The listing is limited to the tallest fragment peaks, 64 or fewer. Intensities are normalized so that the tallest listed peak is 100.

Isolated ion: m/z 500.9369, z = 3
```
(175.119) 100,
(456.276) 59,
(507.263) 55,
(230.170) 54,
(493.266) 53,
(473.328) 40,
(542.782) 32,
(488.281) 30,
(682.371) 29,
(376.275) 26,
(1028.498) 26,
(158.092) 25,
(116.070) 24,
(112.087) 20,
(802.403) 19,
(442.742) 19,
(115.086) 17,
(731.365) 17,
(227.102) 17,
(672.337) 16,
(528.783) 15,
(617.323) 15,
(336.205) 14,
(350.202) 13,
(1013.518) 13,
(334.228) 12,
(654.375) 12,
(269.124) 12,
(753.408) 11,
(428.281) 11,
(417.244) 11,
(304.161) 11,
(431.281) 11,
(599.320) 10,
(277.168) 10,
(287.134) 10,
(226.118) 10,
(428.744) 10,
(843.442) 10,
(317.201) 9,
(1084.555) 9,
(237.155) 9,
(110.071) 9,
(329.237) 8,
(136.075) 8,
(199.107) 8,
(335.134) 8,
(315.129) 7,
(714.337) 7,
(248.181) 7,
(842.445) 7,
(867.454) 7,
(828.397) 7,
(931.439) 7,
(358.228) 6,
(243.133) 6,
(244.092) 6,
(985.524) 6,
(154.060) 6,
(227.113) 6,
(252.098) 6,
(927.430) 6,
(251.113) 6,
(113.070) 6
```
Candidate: [TMT6plex]-SRPEANEALER
How sure: 0.99
Mods: a TMT 6/10/11-plex tag on the N-terminus
Elemental formula: C59[13C]4H106N19[15N]O22
Error: -0.4 ppm
Share of listed intensity explained: 64%
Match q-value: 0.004
Organism: Homo sapiens
Observed mass: 1499.789 Da
Order taken from the database: none
Fragment matches: immonium R-17 at 112.09 | y1-17 at 158.09 | y1 at 175.12 | int(PE-28) at 199.11 | int(PE) at 227.10 | whole tag at 230.17 | b2(2+) at 237.16 | int(LE) at 243.13 | int(NE) at 244.09 | b3-17(2+) at 277.17 | y2-17 at 287.13 | y2 at 304.16 | int(EAN) at 315.13 | b1 at 317.20 | b4(2+) at 350.20 | y3 at 417.24 | b6(2+) at 442.74 | b2-17 at 456.28 | y4 at 488.28 | b7(2+) at 507.26 | b8(2+) at 542.78 | b9(2+) at 599.32 | y5 at 617.32 | b4-17 at 682.37 | y6-17 at 714.34 | y6 at 731.37 | b5-17 at 753.41 | y7 at 802.40 | b6-17 at 867.45 | y8 at 931.44 | a7 at 985.52 | b7 at 1013.52 | y9 at 1028.50 | b8 at 1084.56

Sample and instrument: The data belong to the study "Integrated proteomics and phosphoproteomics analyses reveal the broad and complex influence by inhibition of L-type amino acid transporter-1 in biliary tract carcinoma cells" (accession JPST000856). This sample is of Homo sapiens origin. Recorded for this sample: strain: KKU-213; material: biliary tract cancer cells; extract: whole proteome. Peptides were produced with trypsin as the protease. Acquisition was done on Q Exactive.